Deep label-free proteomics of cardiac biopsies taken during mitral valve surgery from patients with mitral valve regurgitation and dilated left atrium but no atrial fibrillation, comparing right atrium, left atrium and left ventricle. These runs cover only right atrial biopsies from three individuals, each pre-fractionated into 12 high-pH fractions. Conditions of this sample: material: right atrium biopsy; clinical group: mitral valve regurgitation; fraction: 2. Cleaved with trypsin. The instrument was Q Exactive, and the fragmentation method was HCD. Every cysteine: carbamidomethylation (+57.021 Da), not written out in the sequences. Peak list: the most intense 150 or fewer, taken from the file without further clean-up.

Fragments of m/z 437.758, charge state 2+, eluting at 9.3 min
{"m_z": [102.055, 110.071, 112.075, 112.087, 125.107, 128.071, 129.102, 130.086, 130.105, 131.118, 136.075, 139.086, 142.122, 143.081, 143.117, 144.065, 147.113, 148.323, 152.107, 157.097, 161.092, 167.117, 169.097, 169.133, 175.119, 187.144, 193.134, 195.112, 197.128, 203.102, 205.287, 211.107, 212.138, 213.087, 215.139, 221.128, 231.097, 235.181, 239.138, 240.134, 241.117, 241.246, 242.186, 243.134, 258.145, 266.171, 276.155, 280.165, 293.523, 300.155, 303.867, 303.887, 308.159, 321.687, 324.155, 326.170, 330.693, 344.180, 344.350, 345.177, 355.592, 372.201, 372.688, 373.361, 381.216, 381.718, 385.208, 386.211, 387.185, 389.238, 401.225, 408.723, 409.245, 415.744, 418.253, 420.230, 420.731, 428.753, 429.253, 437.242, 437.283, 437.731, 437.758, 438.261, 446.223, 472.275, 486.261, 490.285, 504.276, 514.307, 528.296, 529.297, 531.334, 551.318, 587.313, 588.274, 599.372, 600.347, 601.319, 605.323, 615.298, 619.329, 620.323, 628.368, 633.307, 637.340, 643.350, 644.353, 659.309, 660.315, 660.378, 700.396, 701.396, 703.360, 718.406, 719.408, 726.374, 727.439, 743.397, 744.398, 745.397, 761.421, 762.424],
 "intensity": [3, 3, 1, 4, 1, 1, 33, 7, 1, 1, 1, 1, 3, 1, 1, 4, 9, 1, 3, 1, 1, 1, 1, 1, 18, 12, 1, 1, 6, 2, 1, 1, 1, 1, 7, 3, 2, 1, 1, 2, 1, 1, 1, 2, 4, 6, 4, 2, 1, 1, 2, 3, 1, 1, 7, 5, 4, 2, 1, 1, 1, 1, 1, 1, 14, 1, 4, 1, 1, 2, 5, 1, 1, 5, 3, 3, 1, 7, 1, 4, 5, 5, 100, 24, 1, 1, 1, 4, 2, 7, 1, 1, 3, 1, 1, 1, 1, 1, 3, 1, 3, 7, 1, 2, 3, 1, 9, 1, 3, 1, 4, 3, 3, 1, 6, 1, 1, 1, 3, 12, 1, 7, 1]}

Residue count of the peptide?
Peptide length = 7 residues.

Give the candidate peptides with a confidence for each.
LTEISRR
Est. probability: 0.95

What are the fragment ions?
y(1): 175.119
y(3): 418.253
y(4): 531.334
y(4)^2: 266.171
y(5): 660.378
y(5)^2: 330.693
y(6): 761.421
y(6)^2: 381.216
b(2): 215.139
b(3): 344.180
b(6): 700.396
y(3)-NH3: 401.225
y(4)-NH3: 514.307
y(5)-NH3: 643.350
y(5)-H2O^2: 321.687
y(6)-NH3: 744.398
b(2)-H2O: 197.128
b(3)-H2O: 326.170
a(2): 187.144
precursor-H2O^2: 428.753
precursor^2: 437.758
internal TE-CO: 203.102
internal TE-H2O: 213.087
internal TE: 231.097
internal EI: 243.134
imm. E: 102.055
imm. R-NH3: 112.087
y(6)^2+i: 381.718
precursor-H2O^2+i: 429.253
precursor^2+i: 438.261
y(5)-NH3+i: 644.353
b(6)+i: 701.396
y(6)-NH3+i: 745.397
y(6)+i: 762.424

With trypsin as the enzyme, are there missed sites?
The peptide has 1, after R6.

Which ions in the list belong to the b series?
b2, b3 and b6.

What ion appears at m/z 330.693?
m/z 330.693 corresponds to y(5)^2, i.e. the last 5 residues (EISRR), charge 2+.

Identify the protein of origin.
Thyroid receptor-interacting protein 11 (TRIP11, Q15643), residues 247 to 253.